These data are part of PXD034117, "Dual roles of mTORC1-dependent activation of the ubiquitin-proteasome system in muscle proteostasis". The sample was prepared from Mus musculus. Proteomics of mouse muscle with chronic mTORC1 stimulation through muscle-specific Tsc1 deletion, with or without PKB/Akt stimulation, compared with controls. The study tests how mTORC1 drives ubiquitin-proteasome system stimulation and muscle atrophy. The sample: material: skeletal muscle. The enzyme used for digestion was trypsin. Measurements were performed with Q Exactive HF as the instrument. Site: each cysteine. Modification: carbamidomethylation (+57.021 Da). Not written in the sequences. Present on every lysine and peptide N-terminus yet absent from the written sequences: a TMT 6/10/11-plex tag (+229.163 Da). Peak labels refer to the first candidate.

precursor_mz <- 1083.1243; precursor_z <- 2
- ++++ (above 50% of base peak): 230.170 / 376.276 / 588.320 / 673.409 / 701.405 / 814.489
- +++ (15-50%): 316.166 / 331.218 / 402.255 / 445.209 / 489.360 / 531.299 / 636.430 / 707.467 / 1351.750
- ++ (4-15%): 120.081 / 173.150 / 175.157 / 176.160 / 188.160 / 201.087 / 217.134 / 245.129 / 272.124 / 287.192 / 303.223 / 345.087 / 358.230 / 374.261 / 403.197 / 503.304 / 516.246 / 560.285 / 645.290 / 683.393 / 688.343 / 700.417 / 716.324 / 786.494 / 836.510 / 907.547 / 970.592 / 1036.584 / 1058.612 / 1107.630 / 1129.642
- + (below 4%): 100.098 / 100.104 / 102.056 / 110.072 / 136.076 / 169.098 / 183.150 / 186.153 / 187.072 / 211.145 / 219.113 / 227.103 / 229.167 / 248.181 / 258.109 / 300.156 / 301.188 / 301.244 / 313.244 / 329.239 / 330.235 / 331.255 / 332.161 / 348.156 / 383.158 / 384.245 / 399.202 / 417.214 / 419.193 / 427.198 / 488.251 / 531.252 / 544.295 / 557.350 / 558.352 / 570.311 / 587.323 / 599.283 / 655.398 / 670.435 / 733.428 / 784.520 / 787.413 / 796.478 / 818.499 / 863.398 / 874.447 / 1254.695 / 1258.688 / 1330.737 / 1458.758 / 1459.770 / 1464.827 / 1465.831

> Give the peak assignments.
y1 = 376.276; y2 = 489.360; y3 = 636.430; y4 = 707.467; y5 = 836.510; y6 = 907.547; y7 = 1036.584; y8 = 1107.630; y9 = 1254.695; y10 = 1351.750; y11 = 1464.827; b1 = 331.218; b2 = 402.255; b3 = 531.299; b4 = 588.320; b5 = 701.405; b6 = 814.489; b8 = 1058.612; b9 = 1129.642; b10 = 1258.688; b12 = 1458.758; y5-18 = 818.499; b2-18 = 384.245; b4-18 = 570.311; b5-18 = 683.393; b6-18 = 796.478; a1 = 303.223; a2 = 374.261; a3 = 503.304; a5 = 673.409; a6 = 786.494; internal-LP-28 = 183.150; internal-EG = 187.072; internal-AE = 201.087; internal-LP = 211.145; internal-PF-28 = 217.134; internal-FA = 219.113; internal-PF = 245.129; internal-AEG = 258.109; internal-AEA = 272.124; internal-EGL = 300.156; internal-PFA = 316.166; internal-FAE = 348.156; internal-FAEA = 419.193; internal-PFAE = 445.209; internal-PFAEA = 516.246; internal-PFAEAE = 645.290; imm(E) = 102.056; imm(F) = 120.081; cleaved tag = 230.170; b12 iso1 = 1459.770

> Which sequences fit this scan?
TAEGLLPFAEAEAFLK [almost certain]

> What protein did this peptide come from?
MAP7 domain-containing protein 1 (Map7d1, A2AJI0), residues 818 to 833.

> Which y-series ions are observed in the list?
y1, y2, y3, y4, y5, y6, y7, y8, y9, y10 and y11.

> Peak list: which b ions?
b1, b2, b3, b4, b5, b6, b8, b9, b10 and b12.

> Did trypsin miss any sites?
No.